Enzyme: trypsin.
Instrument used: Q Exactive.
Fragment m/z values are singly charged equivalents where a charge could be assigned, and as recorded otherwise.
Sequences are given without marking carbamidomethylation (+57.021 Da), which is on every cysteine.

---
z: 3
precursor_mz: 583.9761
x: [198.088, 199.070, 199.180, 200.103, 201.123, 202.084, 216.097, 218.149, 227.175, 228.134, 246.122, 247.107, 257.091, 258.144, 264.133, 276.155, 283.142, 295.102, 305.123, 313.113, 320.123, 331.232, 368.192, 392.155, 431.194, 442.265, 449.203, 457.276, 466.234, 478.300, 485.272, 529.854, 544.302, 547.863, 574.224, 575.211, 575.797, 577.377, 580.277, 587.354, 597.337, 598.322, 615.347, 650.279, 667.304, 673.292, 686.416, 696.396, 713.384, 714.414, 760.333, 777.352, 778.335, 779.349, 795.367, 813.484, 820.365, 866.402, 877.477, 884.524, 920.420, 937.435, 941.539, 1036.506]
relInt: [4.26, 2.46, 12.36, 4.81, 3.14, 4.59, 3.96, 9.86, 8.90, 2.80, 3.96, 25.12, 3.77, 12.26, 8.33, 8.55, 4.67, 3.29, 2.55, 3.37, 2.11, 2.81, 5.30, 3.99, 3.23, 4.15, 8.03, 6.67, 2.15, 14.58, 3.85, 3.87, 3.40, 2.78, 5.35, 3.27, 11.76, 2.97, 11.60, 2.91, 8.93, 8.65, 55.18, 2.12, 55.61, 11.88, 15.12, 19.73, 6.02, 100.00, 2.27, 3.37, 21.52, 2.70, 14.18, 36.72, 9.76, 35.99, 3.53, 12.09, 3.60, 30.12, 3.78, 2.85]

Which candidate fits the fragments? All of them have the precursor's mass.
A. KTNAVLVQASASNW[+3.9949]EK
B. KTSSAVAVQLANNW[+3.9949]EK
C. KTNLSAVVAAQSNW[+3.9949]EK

C
Ion types: b and y; matched: 4 for A, 3 for B and 14 for C.

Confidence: high
Peaks accounted for: 198.088 (internal-TN-H2O), 200.103 (internal-AQ), 201.123 (internal-LS), 202.084 (internal-SN), 216.097 (internal-TN), 228.134 (internal-NL), 258.144 (y2-H2O), 276.155 (y2), 305.123 (internal-NW[+3.9949]), 320.123 (internal-W[+3.9949]E), 392.155 (internal-SNW[+3.9949]), 449.203 (y3-NH3), 457.276 (b4), 466.234 (y3), 544.302 (b5), 580.277 (y4), 587.354 (a6), 597.337 (b6-H2O), 598.322 (b6-NH3), 615.347 (b6), 650.279 (y5-NH3), 667.304 (y5), 686.416 (a7), 696.396 (b7-H2O), 714.414 (b7), 777.352 (y6-H2O), 778.335 (y6-NH3), 795.367 (y6), 813.484 (b8), 866.402 (y7), 884.524 (b9), 920.420 (y8-NH3), 937.435 (y8), 1036.506 (y9)